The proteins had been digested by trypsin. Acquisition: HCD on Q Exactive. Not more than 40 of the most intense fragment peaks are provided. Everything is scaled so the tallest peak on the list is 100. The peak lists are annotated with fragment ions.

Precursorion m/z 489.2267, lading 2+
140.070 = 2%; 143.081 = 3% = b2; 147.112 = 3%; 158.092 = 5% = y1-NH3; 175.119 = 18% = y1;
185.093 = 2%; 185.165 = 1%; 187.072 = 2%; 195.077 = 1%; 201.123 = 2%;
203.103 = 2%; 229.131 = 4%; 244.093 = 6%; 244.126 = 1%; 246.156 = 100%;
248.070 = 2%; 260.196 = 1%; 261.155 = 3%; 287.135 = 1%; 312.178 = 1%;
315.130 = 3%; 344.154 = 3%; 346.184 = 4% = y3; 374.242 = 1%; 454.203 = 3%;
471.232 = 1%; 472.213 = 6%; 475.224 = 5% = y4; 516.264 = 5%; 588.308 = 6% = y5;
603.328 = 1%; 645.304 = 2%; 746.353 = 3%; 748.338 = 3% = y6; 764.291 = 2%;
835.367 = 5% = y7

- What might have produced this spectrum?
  {"AASC(+57.02)LEGNR": "almost certain, 99%"}